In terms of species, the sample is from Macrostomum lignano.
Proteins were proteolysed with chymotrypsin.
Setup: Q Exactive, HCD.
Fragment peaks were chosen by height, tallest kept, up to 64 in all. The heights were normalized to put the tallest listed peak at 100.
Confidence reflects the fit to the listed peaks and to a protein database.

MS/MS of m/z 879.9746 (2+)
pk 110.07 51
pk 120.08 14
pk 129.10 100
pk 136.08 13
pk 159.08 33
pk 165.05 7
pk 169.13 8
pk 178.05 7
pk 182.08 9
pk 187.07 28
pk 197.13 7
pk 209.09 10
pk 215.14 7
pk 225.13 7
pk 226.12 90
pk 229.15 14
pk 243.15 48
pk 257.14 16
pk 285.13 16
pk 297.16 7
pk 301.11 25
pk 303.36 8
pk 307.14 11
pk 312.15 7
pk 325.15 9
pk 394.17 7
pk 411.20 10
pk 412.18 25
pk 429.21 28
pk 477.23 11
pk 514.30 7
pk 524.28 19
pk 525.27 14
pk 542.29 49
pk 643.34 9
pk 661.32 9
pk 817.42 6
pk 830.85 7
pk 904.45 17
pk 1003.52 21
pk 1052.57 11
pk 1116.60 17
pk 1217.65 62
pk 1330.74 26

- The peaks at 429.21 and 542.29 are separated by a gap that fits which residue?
  Here the gap is 113.08, a match for leucine or isoleucine (L/I) with its residue mass of 113.08.

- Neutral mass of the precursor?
  1757.935 Da, calculated as (m/z − 1.00728) × 2.

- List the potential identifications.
  * DANKITIVSRPSPVDF (confidence 99%)

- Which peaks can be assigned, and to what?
  y(11) at 1217.65 | b(5) at 542.29 | NK internal at 243.15 | a(2) at 159.08 | b(4) at 429.21 | b(2) at 187.07 | y(12) at 1330.74 | b(3) at 301.11 | b(4)-NH3 at 412.18 | y(9) at 1003.52 | b(5)-H2O at 524.28 | y(8) at 904.45 | y(10) at 1116.60 | b(5)-NH3 at 525.27 | imm F at 120.08 | y(4) at 477.23 | b(4)-H2O at 411.20 | y(6) at 661.32 | b(6) at 643.34 | PV-CO internal at 169.13 | PV internal at 197.13 | IT internal at 215.14 | PVD internal at 312.15 | a(5) at 514.30 | y(7) at 817.42

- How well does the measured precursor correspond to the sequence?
  The error is +2.0 ppm, given a calculated m/z of 879.9729.

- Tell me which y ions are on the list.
  y4, y6, y7, y8, y9, y10, y11 and y12.

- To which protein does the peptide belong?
  VWFD domain-containing protein (BOX15_Mlig008746g5, A0A267G4B8), residues 1425 to 1440; it is shared, with other genes numbering 2.